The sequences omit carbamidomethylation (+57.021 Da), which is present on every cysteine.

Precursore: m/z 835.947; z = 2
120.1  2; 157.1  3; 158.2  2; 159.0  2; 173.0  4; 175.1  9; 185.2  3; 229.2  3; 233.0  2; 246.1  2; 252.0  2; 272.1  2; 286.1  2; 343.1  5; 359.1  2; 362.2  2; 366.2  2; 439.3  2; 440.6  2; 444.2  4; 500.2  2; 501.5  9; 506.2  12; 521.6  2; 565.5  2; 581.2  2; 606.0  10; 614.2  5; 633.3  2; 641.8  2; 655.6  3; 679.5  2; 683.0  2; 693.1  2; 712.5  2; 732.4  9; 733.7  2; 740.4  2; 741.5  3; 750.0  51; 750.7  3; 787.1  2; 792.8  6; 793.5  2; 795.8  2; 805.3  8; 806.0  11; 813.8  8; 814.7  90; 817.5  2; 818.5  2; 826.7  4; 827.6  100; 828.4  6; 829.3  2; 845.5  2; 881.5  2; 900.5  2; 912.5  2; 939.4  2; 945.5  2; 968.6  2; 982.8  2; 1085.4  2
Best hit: [Carbamyl]-EIGTPERIPEFIAR 90%
Chemical formula: C74H119N21O23; Bonds covered: 10 of 13; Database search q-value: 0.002; Precursor neutral mass: 1669.879 Da
Fragment assignments:
| m/z | ion |
|---|---|
| 175.1 | y1 |
| 246.1 | y2 |
| 359.1 | y3 |
| 506.2 | y4 |
| 732.4 | y6 |
| 845.5 | y7 |
| 501.5 | y8^2 |
| 750.0 | y13^2 |
| 173.0 | b1 |
| 343.1 | b3 |
| 444.2 | b4 |
| 939.4 | b8 |
| 157.1 | y1-H2O |
| 229.2 | y2-NH3 |
| 120.1 | immonium F |

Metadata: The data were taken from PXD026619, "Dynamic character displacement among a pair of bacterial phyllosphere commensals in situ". Species listed for the study: Rhizobium sp. Leaf68 and Sphingomonas sp. Leaf257. Enzyme: trypsin. Instrument used: Orbitrap Fusion. Fragmentation used: HCD. Fragment masses are of low resolution, good to about 0.5 m/z.